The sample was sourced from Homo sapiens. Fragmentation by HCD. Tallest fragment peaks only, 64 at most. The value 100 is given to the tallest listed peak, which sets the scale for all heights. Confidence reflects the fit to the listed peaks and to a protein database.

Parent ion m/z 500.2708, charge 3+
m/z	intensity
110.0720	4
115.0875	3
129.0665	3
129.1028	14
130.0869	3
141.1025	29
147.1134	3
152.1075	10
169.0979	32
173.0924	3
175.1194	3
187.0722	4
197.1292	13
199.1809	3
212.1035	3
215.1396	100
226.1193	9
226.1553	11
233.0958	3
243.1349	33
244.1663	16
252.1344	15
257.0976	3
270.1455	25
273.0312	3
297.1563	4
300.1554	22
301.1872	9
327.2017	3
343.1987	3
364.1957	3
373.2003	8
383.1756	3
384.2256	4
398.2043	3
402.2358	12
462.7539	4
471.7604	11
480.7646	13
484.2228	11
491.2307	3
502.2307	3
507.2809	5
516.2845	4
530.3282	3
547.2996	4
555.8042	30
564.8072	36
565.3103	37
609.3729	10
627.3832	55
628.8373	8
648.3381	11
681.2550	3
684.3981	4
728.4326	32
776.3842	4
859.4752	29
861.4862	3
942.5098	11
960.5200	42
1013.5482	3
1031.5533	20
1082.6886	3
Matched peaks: internal-GA at 129.0665, internal-AT at 173.0924, a2 at 215.1396, internal-PK at 226.1553, internal-TM at 233.0958, b2 at 243.1349, b3 at 300.1554, internal-TPK at 327.2017, y4 at 402.2358, y9-H2O++ at 471.7604, y9++ at 480.7646, internal-PATMT at 502.2307, y10-H2O++ at 507.2809, y10++ at 516.2845, y5 at 530.3282, y11-H2O++ at 555.8042, y11++ at 564.8072, y11++ isotope at 565.3103, y6 at 627.3832, y13++ at 628.8373, y7 at 728.4326, y8 at 859.4752, y9-H2O at 942.5098, y9 at 960.5200, y10-H2O at 1013.5482, y10 at 1031.5533
Potential peptides:
1. LEGAPATMTPKLGRG: 0.90
Elemental formula: C64H111N19O20S
Calculated monoisotopic mass: 1497.7973 Da
Precursor mass error: -4.5 ppm
Protein: Protein MCM10 homolog (MCM10, Q7L590)
Position in protein: 617-631
Organism: Homo sapiens